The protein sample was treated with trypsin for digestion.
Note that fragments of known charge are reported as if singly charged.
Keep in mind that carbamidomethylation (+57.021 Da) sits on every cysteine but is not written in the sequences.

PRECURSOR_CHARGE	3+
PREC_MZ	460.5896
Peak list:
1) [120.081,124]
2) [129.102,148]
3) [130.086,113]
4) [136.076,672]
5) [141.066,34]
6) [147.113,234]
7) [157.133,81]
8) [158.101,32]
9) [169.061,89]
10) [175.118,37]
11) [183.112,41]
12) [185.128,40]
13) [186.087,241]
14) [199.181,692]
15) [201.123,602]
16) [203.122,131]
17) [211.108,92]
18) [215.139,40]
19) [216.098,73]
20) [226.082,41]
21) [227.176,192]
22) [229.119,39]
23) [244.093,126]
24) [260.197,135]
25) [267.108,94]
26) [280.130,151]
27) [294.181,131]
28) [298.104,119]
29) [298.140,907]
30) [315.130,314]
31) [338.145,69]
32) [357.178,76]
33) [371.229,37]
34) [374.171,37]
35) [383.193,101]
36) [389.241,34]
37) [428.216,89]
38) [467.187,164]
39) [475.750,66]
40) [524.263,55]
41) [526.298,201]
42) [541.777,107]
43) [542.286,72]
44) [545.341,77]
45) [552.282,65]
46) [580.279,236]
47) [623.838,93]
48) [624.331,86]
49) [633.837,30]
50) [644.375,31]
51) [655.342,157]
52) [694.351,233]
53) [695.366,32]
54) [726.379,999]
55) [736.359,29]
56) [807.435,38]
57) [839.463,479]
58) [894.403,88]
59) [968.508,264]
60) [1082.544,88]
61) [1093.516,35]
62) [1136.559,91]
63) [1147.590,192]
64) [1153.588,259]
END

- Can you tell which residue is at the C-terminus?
  Lysine (K)

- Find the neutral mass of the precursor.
  1378.747 Da [(m/z − 1.00728) × 3].

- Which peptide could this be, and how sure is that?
  * LLANEIAEHELK, 99%

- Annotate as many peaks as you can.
  129.10 is y1-H2O | 130.09 is y1-NH3 | 147.11 is y1 | 157.13 is internal LA-CO | 185.13 is internal LA | 186.09 is internal AN | 199.18 is a2 | 216.10 is internal NE-CO | 226.08 is internal NE-H2O | 227.18 is b2 | 244.09 is internal NE | 260.20 is y2 | 267.11 is internal EH | 315.13 is internal ANE | 338.15 is internal AEH | 357.18 is internal NEI | 371.23 is y3-H2O | 389.24 is y3 | 428.22 is internal LANE | 467.19 is internal AEHE | 475.75 is y8-H2O^2+ | 526.30 is y4 | 541.78 is y9^2+ | 633.84 is y11^2+ | 655.34 is y5 | 726.38 is y6 | 839.46 is y7 | 968.51 is y8 | 1082.54 is y9 | 1136.56 is y10-NH3 | 1153.59 is y10

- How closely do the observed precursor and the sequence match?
  theoretical_mz=460.5892; error=+1.0 ppm.

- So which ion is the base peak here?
  m/z 726.379, ion y6, the last 6 residues (AEHELK), charge 1+.

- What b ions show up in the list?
  b2.